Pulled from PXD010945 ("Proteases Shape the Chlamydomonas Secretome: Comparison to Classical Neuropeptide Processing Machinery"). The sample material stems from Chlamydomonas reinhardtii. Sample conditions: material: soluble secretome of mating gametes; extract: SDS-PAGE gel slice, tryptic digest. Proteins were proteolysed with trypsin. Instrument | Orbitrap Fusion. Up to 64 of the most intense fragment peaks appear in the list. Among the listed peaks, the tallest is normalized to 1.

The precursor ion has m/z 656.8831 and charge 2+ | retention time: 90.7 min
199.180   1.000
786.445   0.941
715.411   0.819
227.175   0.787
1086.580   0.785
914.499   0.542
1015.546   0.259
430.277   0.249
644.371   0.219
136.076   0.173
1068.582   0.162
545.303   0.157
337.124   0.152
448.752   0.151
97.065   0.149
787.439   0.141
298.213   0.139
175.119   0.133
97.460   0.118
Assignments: {"175.119": "y(1)", "199.180": "a(2)", "227.175": "b(2)", "298.213": "b(3)", "430.277": "y(4)", "448.752": "y(9)-H2O 2+", "545.303": "y(5)", "644.371": "y(6)", "715.411": "y(7)", "786.445": "y(8)", "914.499": "y(9)", "1015.546": "y(10)", "1068.582": "y(11)-H2O", "1086.580": "y(11)"}
Call: ILATQAAVDAALR
Estimated probability: 99%
Close rivals: nothing close
Mass error: +0.5 ppm
Share of listed intensity explained: 90%
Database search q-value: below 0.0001
Order taken from the database: A10-L12